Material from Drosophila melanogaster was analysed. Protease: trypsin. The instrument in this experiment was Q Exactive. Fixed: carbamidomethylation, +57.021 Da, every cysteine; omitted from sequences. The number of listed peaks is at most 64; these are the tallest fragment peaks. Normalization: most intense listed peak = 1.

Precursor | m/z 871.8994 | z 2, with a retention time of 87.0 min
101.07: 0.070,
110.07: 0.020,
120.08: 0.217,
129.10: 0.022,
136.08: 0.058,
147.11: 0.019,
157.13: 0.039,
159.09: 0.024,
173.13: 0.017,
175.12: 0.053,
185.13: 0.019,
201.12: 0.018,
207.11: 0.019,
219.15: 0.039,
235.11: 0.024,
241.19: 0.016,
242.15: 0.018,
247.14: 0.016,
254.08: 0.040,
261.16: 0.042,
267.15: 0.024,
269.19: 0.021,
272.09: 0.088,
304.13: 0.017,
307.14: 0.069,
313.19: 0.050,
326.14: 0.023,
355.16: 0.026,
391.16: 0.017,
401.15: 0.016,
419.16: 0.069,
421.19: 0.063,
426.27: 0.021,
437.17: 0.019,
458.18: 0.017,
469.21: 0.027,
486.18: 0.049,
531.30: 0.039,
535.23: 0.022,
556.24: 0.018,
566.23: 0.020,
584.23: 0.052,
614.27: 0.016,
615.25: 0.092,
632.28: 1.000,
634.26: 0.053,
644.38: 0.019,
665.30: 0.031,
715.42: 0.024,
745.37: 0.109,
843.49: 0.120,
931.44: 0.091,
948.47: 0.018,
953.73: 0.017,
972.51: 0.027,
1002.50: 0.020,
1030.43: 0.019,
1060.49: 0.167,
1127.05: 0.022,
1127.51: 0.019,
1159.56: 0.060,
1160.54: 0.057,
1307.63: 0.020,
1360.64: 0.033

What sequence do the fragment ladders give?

For the precursor at m/z 871.8994 in charge state 2+, the neutral mass is 1741.784 Da.

Beginning at water plus a proton (19.018), read the y ions from the C-terminus:
y1 147.11: +128.09 = K
y2 307.14: +160.03 = C(+57.02)
y3 421.19: +114.05 = N
y4 535.23: +114.04 = N
y5 632.28: +97.05 = P
y6 745.37: +113.09 = L/I
y7 931.44: +186.07 = W
y8 1060.49: +129.05 = E
y9 1159.56: +99.07 = V
Taking the last y ion from MH+ leaves 583.23 = residues not identified by this step

From the N-terminus, the b series, with one proton (1.007) as its origin:
b? 437.17: +436.16 = residues not identified by this step
b? 584.23: +147.06 = F

The steps fix [436.16 Da]FVEWLPNNCK, where a mass stands for residues that they leave open. L = Leu or Ile.

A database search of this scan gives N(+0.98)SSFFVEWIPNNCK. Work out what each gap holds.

Gap 436.16 -> N(+0.98)SSF (436.159)
Total: 1741.777 Da calculated, 1741.784 Da from the precursor.

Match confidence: high
Annotated peaks: 120.08 [Imm-F], 129.10 [y1-H2O], 147.11 [y1], 159.09 [Imm-W], 207.11 [int. SF-CO], 219.15 [int. FV-CO], 235.11 [int. SF], 247.14 [int. FV], 272.09 [b3-H2O], 307.14 [y2], 326.14 [int. PNN], 419.16 [b4-H2O], 421.19 [y3], 437.17 [b4], 469.21 [int. SSFF], 486.18 [int. PNNC], 535.23 [y4], 556.24 [a5], 566.23 [b5-H2O], 584.23 [b5], 615.25 [y5-NH3], 632.28 [y5], 665.30 [b6-H2O], 745.37 [y6], 931.44 [y7], 1060.49 [y8], 1159.56 [y9]